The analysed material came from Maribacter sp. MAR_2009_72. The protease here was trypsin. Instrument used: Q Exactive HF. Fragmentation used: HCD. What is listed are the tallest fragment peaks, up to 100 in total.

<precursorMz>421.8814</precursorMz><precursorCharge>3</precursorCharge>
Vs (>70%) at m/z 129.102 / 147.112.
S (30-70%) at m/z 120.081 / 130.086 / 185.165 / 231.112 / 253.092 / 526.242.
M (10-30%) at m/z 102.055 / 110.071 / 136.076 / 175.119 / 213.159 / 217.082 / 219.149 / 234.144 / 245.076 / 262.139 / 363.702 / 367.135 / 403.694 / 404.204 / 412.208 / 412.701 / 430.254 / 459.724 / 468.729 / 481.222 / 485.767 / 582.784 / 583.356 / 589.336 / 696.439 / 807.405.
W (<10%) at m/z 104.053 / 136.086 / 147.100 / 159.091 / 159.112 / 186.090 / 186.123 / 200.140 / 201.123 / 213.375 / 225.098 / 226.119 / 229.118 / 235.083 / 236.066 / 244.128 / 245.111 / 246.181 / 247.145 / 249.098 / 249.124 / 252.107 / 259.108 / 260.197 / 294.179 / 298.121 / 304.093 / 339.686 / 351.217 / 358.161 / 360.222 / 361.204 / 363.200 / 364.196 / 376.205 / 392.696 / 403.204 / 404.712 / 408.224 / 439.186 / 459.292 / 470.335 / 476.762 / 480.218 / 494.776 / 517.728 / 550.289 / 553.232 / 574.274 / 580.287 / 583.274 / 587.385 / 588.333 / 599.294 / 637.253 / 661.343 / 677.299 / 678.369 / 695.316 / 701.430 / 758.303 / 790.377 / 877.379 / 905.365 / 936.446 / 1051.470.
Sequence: VIDEENRNFK (confidence 0.99)
Precursor error: -2.5 ppm; Explained intensity: 46%; Bonds covered: 8 of 9; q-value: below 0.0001; Residues the ladder does not order: N6-R7
Annotated peaks: {"y1 +K": 147.112, "y2 +F": 294.179, "y3 +N": 408.224, "y5 +NR": 678.369, "y5++": 339.686, "y6 +E": 807.405, "y6++": 404.204, "y7 +E": 936.446, "y7++": 468.729, "y8 +D": 1051.470, "y8++": 526.242, "y9++ +I": 582.784, "b2 +VI": 213.159, "y1-H2O": 129.102, "y1-NH3": 130.086, "y5-NH3": 661.343, "y6-NH3": 790.377, "y7-H2O++": 459.724, "y8-NH3++": 517.728, "y9-NH3++": 574.274, "a2": 185.165, "int IDE": 358.161, "imm. E": 102.055, "imm. F": 120.081}